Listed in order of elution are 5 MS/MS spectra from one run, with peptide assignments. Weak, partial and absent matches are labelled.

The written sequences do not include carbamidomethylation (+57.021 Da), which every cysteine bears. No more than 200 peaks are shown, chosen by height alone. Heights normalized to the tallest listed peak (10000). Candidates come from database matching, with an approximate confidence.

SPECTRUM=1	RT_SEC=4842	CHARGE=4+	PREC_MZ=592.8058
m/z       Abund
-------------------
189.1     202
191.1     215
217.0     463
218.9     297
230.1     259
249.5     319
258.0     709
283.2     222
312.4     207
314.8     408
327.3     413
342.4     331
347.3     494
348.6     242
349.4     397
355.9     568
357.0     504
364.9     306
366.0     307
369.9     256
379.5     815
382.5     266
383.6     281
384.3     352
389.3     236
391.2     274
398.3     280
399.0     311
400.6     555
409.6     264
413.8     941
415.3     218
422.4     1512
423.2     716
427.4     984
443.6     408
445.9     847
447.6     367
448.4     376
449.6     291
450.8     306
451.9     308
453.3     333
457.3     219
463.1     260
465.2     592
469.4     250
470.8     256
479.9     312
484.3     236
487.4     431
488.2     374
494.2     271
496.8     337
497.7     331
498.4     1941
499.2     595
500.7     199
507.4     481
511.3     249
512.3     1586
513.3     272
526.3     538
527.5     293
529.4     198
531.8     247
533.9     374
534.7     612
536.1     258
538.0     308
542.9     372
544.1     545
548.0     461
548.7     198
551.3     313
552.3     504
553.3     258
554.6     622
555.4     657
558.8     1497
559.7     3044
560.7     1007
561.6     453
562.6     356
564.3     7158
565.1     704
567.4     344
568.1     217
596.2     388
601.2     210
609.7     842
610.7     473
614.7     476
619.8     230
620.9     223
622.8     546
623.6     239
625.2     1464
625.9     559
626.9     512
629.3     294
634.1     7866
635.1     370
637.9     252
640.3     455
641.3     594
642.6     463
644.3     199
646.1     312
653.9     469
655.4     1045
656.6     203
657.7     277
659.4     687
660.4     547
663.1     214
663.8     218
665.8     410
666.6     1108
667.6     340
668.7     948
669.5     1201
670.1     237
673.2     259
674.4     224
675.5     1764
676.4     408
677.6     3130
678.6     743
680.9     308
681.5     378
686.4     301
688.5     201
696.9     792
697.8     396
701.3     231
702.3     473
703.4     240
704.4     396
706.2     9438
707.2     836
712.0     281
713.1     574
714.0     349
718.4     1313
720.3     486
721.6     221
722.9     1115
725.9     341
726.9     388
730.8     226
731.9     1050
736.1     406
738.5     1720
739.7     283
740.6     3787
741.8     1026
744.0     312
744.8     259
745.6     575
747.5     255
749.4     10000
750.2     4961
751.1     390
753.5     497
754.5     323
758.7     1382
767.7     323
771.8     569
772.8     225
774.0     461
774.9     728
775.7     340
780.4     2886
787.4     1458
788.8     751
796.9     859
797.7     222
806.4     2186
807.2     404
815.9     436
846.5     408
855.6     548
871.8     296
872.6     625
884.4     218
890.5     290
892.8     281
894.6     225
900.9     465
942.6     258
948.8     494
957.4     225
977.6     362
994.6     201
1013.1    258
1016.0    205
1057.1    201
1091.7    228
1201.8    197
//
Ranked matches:
1. DTKKWVLSGSN[+0.9840]GVTRPEYSSR [strong, 90%]
Molecular formula: C102H162N30O35
From protein: Thy-1 membrane glycoprotein (THY1, F6QMY2)
Measured neutral mass: 2367.194 Da
Peaks accounted for: 349.4 = y3, 512.3 = y4, 738.5 = y6, 894.6 = y7, 498.4 = y8 2+, 634.1 = y11 2+, 677.6 = y12 2+, 706.2 = y13 2+, 749.4 = y14 2+, 806.4 = y15 2+, 675.5 = y18 3+, 718.4 = y19 3+, 659.4 = b5, 758.7 = b6, 609.7 = b11 2+, 740.6 = b6-H2O or y14-H2O 2+, 513.3 = y4 M+1

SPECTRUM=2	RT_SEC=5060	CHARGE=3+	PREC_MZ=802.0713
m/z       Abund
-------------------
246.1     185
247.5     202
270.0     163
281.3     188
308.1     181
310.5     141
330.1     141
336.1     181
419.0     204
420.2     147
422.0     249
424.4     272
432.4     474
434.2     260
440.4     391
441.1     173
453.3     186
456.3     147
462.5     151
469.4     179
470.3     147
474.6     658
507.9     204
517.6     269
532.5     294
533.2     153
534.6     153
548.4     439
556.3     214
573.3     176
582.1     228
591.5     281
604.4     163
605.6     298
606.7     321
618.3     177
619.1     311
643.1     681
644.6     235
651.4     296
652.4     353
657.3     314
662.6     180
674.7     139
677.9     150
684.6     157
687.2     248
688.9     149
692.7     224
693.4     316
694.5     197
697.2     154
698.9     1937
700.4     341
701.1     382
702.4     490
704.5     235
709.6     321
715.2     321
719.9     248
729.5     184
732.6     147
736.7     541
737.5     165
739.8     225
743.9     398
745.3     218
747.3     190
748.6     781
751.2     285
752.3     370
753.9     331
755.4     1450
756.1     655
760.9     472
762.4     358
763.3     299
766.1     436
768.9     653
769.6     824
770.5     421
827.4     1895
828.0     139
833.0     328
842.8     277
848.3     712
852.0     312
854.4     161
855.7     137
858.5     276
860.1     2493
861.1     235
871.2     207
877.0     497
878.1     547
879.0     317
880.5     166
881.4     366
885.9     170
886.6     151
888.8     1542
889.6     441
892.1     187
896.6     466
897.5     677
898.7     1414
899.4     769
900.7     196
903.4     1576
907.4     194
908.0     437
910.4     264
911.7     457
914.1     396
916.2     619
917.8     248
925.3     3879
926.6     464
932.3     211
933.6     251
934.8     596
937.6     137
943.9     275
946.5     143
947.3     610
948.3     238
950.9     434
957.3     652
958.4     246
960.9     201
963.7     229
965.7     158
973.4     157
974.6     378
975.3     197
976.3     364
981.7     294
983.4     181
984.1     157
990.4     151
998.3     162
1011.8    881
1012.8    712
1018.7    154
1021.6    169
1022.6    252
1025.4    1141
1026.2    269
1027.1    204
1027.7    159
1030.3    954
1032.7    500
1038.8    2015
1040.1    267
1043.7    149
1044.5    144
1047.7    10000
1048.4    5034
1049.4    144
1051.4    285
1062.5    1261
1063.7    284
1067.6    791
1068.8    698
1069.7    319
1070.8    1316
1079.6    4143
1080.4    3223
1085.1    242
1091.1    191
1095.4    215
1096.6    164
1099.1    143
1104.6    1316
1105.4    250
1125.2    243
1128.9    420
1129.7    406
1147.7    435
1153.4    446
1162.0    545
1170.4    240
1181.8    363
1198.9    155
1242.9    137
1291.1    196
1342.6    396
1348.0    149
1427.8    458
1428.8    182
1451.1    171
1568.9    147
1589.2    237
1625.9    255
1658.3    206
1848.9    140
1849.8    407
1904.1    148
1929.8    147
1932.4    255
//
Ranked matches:
1. VPIPEDKYTAQVDAEEKEDVK isolated at M+1 [strong, 85%]
Molecular formula: C105H167N25O39
From protein: ATP synthase peripheral stalk subunit d, mitochondrial (ATP5PD, P13620)
Measured neutral mass: 2403.192 Da (M+1 peak)
Peaks accounted for: 1062.5 = y9, 877.0 = y15 2+, 1047.7 = y18 2+, 698.9 = y18 3+, 651.4 = b6, 1079.6 = b19 2+, 1025.4 = b9-H2O, 755.4 = b14-H2O 2+, 1070.8 = b19-H2O 2+, 925.3 = b8-NH3 or y16-H2O 2+, 1038.8 = y18-H2O 2+ or y18-NH3 2+, 1026.2 = b9-H2O M+1, 1063.7 = y9 M+1

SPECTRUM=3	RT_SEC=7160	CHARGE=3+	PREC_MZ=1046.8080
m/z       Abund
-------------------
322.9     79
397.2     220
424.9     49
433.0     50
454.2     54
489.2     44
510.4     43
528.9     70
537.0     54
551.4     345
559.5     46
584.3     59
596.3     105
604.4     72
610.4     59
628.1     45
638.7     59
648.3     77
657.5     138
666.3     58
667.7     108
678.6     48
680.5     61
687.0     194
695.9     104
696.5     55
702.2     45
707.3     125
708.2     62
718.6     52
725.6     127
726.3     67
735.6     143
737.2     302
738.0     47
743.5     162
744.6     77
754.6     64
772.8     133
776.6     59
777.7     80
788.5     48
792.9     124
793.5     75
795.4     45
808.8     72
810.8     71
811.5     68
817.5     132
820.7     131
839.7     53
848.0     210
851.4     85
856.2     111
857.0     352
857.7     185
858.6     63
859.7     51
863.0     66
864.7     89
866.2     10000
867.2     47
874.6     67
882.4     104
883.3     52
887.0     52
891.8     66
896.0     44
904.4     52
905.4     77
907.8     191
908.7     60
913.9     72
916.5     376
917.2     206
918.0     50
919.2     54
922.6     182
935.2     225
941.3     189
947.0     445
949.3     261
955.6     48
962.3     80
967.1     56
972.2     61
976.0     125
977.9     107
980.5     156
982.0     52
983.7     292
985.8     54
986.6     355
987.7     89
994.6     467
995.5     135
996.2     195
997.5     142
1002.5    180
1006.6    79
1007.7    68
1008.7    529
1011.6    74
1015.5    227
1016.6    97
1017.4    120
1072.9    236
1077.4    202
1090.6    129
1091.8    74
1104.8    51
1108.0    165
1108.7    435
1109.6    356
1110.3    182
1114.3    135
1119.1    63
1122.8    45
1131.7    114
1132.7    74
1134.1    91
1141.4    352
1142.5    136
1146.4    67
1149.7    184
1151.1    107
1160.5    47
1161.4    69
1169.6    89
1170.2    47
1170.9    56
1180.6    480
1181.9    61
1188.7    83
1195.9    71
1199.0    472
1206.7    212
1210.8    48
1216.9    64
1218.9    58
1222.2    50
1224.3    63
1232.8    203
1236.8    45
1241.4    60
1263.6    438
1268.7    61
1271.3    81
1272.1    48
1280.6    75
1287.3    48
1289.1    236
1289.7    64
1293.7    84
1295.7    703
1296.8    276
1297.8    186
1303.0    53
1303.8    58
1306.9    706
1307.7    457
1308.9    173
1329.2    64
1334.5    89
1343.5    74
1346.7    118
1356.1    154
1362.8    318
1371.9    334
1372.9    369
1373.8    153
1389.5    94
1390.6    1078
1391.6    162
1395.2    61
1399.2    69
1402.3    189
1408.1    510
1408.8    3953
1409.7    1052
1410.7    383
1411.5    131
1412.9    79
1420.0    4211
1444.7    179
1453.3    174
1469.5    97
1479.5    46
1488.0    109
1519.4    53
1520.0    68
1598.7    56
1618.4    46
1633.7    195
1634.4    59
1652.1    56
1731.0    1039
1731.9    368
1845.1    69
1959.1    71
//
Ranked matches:
1. N[+0.9840]GQPESEDKYGTTPPQLDADSSYFLYSK [moderate, 75%]
Measured neutral mass: 3137.402 Da
Peaks accounted for: 397.2 = y3, 994.6 = y8, 1180.6 = y10, 1295.7 = y11, 1408.8 = y12, 1731.0 = y15, 916.5 = y16 2+, 1077.4 = y19 2+, 1141.4 = y20 2+, 1420.0 = y25 2+, 947.0 = y25 3+, 1008.7 = y27 3+, 1206.7 = b11, 1307.7 = b12, 1015.5 = b19 2+, 1390.6 = b13-H2O, 1232.8 = b23-H2O 2+, 866.2 = y15 2+ or b16 2+, 995.5 = y8 M+1, 1296.8 = y11 M+1, 1391.6 = b13-H2O M+1, 1409.7 = y12 M+1, 1731.9 = y15 M+1

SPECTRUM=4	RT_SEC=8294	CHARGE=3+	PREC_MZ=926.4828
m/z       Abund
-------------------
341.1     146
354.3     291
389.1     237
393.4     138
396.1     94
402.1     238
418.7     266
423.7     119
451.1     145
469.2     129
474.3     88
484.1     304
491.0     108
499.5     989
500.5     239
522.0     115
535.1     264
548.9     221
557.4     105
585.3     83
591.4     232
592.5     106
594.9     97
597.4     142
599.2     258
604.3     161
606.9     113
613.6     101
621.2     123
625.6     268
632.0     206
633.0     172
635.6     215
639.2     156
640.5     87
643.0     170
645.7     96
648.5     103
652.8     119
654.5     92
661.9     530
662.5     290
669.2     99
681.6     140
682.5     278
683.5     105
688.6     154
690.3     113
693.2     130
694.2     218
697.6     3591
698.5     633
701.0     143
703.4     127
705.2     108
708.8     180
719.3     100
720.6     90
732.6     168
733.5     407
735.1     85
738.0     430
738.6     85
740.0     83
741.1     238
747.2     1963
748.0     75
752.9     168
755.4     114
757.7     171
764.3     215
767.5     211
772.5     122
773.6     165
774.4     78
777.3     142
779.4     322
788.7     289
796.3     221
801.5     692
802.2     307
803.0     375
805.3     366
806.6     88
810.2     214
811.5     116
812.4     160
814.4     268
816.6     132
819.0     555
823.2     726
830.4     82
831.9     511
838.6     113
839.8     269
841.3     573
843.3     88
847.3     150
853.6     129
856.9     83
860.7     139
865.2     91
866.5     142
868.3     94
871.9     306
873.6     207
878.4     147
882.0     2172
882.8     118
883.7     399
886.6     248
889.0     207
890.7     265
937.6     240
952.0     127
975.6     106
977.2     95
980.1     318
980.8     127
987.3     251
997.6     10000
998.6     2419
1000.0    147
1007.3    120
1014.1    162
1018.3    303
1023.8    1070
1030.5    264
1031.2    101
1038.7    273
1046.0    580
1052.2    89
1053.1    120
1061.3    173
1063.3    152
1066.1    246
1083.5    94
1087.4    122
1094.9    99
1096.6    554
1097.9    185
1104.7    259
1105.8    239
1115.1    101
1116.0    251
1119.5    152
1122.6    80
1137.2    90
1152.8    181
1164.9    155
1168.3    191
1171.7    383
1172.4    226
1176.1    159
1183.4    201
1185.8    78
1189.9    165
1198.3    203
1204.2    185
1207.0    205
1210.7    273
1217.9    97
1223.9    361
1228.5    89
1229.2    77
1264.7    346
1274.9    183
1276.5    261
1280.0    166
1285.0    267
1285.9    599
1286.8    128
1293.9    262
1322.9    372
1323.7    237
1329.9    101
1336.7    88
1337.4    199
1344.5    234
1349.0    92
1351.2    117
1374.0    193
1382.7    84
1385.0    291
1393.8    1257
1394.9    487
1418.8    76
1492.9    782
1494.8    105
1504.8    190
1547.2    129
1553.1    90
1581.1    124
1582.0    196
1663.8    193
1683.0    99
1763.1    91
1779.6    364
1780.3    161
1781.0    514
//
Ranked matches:
1. GAEIVADTFR[+0.9840]DFAVSTVPVTSTSHLR [very weak, 15%]
2. GAEIVADTFRDFAVSTVPVTSTSHLR isolated at M+1 [very weak, 15%]
Measured neutral mass: 2776.427 Da
Peaks accounted for (top candidate): 997.6 = y9, 499.5 = y9 2+, 1096.6 = y10, 937.6 = y17 2+, 1323.7 = b12, 697.6 = b13 2+, 747.2 = b14 2+, 1781.0 = b17, 682.5 = y6-H2O, 882.0 = b17-H2O 2+, 683.5 = y6-H2O M+1, 998.6 = y9 M+1

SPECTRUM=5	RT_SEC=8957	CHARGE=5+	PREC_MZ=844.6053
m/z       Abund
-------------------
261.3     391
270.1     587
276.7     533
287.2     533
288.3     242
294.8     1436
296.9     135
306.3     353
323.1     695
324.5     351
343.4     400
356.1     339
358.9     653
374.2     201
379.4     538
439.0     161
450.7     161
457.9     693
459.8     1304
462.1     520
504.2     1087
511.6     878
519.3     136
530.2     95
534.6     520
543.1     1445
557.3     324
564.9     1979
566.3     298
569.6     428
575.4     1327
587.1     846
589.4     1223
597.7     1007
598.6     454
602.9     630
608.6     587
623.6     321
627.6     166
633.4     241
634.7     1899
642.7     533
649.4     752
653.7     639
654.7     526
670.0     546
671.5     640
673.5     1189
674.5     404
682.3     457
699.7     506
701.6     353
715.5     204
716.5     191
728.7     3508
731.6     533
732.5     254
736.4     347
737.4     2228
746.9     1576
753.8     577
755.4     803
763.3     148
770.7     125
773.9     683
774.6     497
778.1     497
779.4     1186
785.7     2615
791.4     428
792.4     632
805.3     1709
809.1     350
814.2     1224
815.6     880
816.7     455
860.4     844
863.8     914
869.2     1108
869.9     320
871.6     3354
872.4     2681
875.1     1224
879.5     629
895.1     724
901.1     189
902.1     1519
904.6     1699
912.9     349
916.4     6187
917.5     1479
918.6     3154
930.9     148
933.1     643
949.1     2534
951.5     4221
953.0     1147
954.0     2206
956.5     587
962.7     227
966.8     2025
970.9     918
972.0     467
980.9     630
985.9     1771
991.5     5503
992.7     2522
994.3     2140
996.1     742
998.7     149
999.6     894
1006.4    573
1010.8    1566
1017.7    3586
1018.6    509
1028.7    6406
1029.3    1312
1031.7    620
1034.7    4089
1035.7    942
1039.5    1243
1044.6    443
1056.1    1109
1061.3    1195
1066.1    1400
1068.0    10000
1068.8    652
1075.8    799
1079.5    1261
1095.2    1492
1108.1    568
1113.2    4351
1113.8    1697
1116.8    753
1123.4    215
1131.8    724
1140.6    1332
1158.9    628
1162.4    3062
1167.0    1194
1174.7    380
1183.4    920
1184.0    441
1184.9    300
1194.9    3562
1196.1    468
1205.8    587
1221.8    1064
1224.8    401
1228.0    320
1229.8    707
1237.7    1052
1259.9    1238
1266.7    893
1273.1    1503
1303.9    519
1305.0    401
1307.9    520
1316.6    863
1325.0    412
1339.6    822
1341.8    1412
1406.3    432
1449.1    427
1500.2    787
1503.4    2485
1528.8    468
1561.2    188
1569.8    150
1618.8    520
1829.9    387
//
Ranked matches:
1. KDDNNESDVVENLDEIYHTGTFVQIHEMQDLGDKLR isolated at M+2 [weak, 40%]
2. KDDNNESDVVEN[+0.9840]LDEIYHTGTFVQIHEMQDLGDKLR isolated at M+1 [very weak, 25%]
A deamidated peptide is hard to tell from a heavier isotope of the unmodified one.
Measured neutral mass: 4217.990 Da (M+2 peak)
Peaks accounted for (top candidate): 701.6 = y6, 1341.8 = y11, 994.3 = y17 2+, 1044.6 = y18 2+, 1113.2 = y19 2+, 991.5 = y25 3+, 1034.7 = y26 3+, 1068.0 = y27 3+, 587.1 = b5, 918.6 = b8, 459.8 = b8 2+, 1829.9 = b16, 1194.9 = y20 2+ or b21 2+

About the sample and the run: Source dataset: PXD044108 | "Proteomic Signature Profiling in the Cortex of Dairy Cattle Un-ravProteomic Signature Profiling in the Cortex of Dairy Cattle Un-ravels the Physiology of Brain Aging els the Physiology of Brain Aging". In terms of species, the sample is from Bos taurus. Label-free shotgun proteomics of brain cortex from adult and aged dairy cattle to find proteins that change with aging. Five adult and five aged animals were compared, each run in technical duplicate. Sample details: material: brain cortex; health: healthy; treatment: adult (7-12 years). The digesting enzyme was trypsin. Tandem mass spectra were obtained on LTQ Orbitrap by means of CID fragmentation. MS2 resolution: low (0.5 m/z tolerance).